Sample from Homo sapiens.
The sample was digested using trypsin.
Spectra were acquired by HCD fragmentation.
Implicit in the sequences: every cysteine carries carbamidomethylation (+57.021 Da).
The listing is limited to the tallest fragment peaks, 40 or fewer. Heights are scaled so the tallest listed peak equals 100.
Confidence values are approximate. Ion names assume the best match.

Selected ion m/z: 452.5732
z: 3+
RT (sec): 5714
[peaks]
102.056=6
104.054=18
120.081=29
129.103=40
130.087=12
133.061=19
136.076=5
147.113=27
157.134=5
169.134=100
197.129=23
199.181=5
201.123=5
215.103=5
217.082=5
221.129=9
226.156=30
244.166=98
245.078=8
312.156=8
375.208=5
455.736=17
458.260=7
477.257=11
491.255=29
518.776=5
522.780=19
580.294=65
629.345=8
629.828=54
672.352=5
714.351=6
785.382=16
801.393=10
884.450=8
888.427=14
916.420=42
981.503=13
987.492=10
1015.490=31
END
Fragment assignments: y1 +K = 147.113; y2 +P = 244.166; y3 +M = 375.208; y8++ = 458.260; y9++ +E = 522.780; y10++ +D = 580.294; y11++ +V = 629.828; b2 +PV = 197.129; b3 +D = 312.156; b8++ = 455.736; b9 +A = 981.503; b9++ = 491.255; y1-H2O = 129.103; y1-NH3 = 130.087; y2-H2O = 226.156; a2 = 169.134; VD internal = 215.103; DE-CO internal = 217.082; DE internal = 245.078; immonium E = 102.056; immonium M = 104.054
Best candidate: PVDEALREAMPK
Certainty: secure
Mods: none; Molecular formula: C58H98N16O19S; Calculated mass: 1354.6915 Da; Precursor mass error: +4.6 ppm; Cleavages seen: 8 of 11; Protein match: Heme-binding protein 1 (HEBP1, Q9NRV9); Protein positions: 50-61; Neutral mass: 1354.698 Da